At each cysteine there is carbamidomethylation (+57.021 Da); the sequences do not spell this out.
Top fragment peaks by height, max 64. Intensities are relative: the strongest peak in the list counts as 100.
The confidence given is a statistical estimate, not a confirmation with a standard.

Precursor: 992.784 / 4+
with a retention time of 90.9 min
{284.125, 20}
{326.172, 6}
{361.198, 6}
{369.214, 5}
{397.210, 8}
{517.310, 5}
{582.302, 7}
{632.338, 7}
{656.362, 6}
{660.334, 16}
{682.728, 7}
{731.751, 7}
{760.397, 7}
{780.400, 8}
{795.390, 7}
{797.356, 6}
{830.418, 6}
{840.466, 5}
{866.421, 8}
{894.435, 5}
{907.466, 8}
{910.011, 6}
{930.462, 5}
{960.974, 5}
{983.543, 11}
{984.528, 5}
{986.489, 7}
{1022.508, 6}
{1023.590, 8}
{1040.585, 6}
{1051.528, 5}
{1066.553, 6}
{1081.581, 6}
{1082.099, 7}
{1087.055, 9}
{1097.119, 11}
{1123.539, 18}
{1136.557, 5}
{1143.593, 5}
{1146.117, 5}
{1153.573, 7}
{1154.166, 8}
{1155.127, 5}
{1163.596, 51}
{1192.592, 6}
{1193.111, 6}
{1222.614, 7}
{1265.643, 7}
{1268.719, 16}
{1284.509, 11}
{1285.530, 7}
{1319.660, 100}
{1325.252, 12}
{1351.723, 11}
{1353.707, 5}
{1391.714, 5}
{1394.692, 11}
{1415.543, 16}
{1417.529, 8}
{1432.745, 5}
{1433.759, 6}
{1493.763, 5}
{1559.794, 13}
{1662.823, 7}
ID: KVPVIPPRIHYLYLQNNFITELPVESFQN[Deamidated]ATGLR
Reliability: fairly high, 85%
Modified residues: deamidation on N29; Monoisotopic mass: 3967.1360 Da; Backbone bonds with an ion: 11 of 33; Source protein: Prolargin (PRELP, P51888); Protein positions: 96-129; Measured neutral mass: 3967.107 Da; Stretches of unproven order: K1-N17, T20-E21, E25-S26, A30-R34
Fragment matches:
326.172  internal PVE
517.310  y5
632.338  y6
660.334  y12^2
682.728  b17^3
731.751  b18^3
760.397  y7
907.466  y8
1023.590  b17^2
1097.119  b18^2
1123.539  y10
1222.614  y11
1268.719  b21^2
1319.660  y12
1325.252  b22^2
1432.745  y13
1433.759  y13 13C
1662.823  y15

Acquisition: This one is from Homo sapiens. Sample conditions: material: lung tissue; clinical group: lung adenocarcinoma tumor; method: nanoLC-MS/MS, Q Exactive Plus, data-dependent, label-free. enzyme=trypsin. Ion dissociation was performed by HCD.